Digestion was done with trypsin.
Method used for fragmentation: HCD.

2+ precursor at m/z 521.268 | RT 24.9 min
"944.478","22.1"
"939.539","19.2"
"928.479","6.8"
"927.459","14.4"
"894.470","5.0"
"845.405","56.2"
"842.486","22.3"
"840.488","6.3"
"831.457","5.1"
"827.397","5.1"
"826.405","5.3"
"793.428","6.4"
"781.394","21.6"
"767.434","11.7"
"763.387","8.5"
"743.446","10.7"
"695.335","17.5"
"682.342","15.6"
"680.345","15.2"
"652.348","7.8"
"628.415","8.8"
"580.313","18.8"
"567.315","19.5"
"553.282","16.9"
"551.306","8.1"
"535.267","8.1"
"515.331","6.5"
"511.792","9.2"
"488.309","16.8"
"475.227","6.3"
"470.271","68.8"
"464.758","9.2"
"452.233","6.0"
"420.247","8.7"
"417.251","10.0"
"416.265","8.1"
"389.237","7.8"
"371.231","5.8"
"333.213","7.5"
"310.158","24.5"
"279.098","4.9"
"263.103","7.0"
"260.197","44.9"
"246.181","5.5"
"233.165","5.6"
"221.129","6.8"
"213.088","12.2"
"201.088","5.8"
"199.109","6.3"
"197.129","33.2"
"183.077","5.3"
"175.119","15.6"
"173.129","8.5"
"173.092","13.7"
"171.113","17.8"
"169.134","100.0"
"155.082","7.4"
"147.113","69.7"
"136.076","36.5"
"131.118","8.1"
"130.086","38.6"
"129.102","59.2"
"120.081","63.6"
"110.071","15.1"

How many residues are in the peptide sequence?
A total of 9 residues.

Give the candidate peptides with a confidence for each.
PVYDFSSVK (confident)

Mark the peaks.
imm. F: 120.081
y1-H2O: 129.102
y1-NH3: 130.086
imm. Y: 136.076
y1: 147.113
a2: 169.134
b2: 197.129
y2: 246.181
internal-DF: 263.103
internal-YD: 279.098
y3: 333.213
y4: 420.247
y5: 567.315
y6: 682.342
y7-H2O: 827.397
y7: 845.405
y8: 944.478